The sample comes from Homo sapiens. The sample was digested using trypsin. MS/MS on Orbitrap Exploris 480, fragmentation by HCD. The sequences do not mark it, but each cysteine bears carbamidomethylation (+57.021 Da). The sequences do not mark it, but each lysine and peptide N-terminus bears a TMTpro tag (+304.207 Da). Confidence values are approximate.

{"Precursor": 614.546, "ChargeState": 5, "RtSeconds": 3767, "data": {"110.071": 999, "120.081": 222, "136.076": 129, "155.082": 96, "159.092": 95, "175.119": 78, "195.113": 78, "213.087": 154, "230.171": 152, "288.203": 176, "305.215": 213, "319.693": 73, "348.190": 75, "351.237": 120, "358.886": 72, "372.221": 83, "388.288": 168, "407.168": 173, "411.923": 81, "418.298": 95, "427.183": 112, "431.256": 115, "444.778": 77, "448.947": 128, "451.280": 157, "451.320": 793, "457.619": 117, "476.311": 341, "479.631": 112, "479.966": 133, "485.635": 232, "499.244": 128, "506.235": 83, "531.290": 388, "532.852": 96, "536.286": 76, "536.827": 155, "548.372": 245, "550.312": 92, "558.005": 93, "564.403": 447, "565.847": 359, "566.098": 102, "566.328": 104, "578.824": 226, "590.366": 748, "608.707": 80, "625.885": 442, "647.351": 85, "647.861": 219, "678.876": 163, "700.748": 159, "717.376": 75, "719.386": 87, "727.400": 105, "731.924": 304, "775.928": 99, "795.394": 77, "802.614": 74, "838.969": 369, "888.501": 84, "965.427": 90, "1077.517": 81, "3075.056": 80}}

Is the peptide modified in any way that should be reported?
No, there is none to report.

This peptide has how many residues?
19 residues in total.

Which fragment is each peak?
| m/z | ion |
|---|---|
| 451.32 | y1 |
| 564.40 | y2 |
| 351.24 | y3++ |
| 550.31 | y6++ |
| 578.82 | y7++ |
| 647.35 | y8++ |
| 536.29 | y11+++ |
| 476.31 | b3++ |
| 532.85 | b4++ |
| 590.37 | b5++ |
| 625.89 | b6++ |
| 731.92 | b8++ |
| 838.97 | b10++ |
| 888.50 | b11++ |
| 155.08 | int(GP) |
| 213.09 | int(PD) |
| 407.17 | int(HGPD) |
| 427.18 | int(PDVD) |
| 110.07 | immonium H |
| 159.09 | immonium W |
| 305.22 | tag ion |

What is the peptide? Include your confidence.
KVDIDAPDVDVHGPDWHLK, 99%